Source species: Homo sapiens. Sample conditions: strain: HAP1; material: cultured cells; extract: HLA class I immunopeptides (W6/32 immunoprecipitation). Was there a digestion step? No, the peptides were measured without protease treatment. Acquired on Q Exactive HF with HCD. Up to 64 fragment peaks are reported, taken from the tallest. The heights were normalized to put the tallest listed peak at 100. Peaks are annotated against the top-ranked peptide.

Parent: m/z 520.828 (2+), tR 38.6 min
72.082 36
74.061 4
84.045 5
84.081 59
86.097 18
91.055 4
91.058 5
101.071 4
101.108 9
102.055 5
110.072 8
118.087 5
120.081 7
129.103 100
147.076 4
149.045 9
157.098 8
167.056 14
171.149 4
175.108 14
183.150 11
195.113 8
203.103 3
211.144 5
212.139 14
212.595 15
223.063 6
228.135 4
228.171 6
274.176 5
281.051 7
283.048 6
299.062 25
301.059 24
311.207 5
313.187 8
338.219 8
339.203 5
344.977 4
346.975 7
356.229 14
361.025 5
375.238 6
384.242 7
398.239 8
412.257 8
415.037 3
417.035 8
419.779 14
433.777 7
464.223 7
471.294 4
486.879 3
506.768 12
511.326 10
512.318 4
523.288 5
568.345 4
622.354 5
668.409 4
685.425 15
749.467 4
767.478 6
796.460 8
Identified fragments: 72.082 = imm V | 84.045 = imm Q-NH3 | 84.081 = imm K-NH3 | 101.071 = imm Q | 101.108 = a1 | 118.087 = y1 | 157.098 = y2-H2O | 175.108 = y2 | 211.144 = b2-NH3 | 228.171 = b2 | 274.176 = y3 | 313.187 = int PSK | 338.219 = b3-H2O | 339.203 = b3-NH3 | 356.229 = b3 | 375.238 = b7-H2O^2 | 384.242 = b7^2 | 398.239 = y8-H2O^2 | 412.257 = int PSKV | 433.777 = b8^2 | 511.326 = int PSKVV | 512.318 = parent-NH3^2 | 523.288 = b5-NH3 | 568.345 = int PSKVVG | 668.409 = b6 | 685.425 = y7 | 749.467 = b7-H2O | 767.478 = b7 | 796.460 = y8-NH3
Match: KVQPSKVVGV 99%
Modified residues: none
Intensity explained: 43%
Neutral mass: 1039.641 Da
Order taken from the database: K1-V2, P4-K6